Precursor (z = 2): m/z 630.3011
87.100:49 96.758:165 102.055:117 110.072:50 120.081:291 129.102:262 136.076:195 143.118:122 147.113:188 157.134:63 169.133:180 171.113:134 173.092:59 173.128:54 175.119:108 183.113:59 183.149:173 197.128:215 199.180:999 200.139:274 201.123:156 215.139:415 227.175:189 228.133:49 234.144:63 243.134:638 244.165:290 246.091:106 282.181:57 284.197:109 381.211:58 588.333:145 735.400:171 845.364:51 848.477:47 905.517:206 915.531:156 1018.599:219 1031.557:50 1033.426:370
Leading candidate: LIGMDSDFFSK (very strong, 99%)
Modified residues: none
Calculated monoisotopic mass: 1258.5904 Da
Precursor error: -2.2 ppm
Matched intensity: 35%
Cleavages seen: 6 of 10
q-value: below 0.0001
Source protein: T-complex protein 1 subunit alpha (TRIADDRAFT_63350, B3S2A0)
Residues: 163-173
Identified fragments:
- imm(F), 120.081
- y1-H2O, 129.102
- y1, 147.113
- a2, 199.180
- b2, 227.175
- y2, 234.144
- b3, 284.197
- y3, 381.211
- y7, 845.364
- y9, 1033.426

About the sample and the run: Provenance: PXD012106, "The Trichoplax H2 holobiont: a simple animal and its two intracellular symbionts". The sample analysed here came from Trichoplax sp. H2. Conditions of this sample: material: whole animals. Peptides were generated by digestion with trypsin. The mass spectrometer used was Q Exactive, with HCD as the fragmentation method.